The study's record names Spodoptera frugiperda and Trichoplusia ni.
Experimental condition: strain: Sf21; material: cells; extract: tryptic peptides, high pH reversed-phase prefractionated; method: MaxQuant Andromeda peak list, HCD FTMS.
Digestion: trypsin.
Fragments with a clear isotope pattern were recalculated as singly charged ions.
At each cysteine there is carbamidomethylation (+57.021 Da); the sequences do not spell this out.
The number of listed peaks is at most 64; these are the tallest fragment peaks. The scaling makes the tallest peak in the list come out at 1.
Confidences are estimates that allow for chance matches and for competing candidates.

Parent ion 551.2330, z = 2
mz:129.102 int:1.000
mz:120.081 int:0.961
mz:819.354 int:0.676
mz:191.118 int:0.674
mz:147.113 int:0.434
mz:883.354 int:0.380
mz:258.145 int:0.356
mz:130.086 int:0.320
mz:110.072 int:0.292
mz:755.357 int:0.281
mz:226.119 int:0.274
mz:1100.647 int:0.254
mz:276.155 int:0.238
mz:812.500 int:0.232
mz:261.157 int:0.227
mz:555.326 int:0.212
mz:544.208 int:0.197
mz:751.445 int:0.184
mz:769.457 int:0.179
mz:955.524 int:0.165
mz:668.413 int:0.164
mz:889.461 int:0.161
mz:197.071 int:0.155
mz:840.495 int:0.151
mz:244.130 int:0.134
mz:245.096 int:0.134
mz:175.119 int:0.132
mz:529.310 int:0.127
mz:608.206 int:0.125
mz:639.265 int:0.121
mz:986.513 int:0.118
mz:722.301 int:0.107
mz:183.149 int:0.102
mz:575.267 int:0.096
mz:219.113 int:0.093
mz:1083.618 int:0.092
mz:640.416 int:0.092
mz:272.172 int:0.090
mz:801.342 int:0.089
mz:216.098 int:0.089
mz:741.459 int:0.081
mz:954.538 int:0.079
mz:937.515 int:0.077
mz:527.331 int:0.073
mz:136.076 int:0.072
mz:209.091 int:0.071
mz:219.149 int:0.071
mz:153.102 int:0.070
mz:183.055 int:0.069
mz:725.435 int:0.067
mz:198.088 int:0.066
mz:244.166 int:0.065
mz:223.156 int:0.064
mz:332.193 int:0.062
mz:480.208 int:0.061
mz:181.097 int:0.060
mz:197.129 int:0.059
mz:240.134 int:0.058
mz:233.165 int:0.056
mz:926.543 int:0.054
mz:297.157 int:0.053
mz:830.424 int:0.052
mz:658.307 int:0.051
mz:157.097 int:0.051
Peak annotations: imm F at 120.081; y1-H2O at 129.102; y1-NH3 at 130.086; y1 at 147.113; a2 at 191.118; b2 at 219.113; y2-H2O at 258.145; y2 at 276.155; y5-CH4SO at 575.267; int(PM[Oxidation]TM[Oxidation]D) at 608.206; y5 at 639.265; y6-CH4SO at 722.301; y7-CH4SO at 819.354; y7 at 883.354
Leading candidate: AFPM[Oxidation]TM[Oxidation]DEK (near certain)
Modified residues: oxidation on M4 and oxidation on M6
Intensity explained: 49%
Bonds covered: 4 of 8
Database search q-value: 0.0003